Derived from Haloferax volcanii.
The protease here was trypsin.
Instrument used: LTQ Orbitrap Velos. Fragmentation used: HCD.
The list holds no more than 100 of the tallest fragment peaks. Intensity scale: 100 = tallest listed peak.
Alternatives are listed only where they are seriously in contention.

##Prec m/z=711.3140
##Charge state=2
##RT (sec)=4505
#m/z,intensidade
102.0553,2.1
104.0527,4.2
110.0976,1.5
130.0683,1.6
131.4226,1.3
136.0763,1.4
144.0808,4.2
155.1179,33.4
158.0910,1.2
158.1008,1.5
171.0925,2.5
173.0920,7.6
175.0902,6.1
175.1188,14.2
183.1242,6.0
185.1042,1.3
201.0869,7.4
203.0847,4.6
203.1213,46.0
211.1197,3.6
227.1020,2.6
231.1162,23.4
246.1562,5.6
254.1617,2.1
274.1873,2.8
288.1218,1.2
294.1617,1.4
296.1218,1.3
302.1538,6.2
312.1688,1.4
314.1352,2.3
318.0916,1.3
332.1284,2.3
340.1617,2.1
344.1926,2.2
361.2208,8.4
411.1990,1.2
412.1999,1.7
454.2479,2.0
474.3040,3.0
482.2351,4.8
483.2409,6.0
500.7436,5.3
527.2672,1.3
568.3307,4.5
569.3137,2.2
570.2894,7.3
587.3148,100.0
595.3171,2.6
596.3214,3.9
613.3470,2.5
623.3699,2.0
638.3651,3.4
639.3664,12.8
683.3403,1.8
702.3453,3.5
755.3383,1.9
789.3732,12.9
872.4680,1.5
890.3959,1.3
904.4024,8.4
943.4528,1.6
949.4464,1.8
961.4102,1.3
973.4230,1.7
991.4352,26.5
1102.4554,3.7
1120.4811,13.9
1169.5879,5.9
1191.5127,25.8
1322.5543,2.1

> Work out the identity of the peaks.
mz,ion
587.3148,y5
203.1213,a2
991.4352,y9
1191.5127,y11
231.1162,b2
175.1188,y1
1120.4811,y10
789.3732,y7
904.4024,y8
361.2208,y3
173.0920,internal AE-CO
201.0869,internal AE
570.2894,y5-NH3
302.1538,b3
175.0902,internal MA-CO
203.0847,internal MA
104.0527,Imm-M
702.3453,y6
274.1873,y2
227.1020,internal PE
314.1352,internal PES
332.1284,internal MAE
344.1926,y3-NH3
1322.5543,y12
102.0553,Imm-E
973.4230,y9-H2O
296.1218,internal PES-H2O
318.0916,internal DSD
158.0910,y1-NH3
288.1218,internal AES

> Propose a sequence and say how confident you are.
VMAESDSDPESVR, near certain, 99%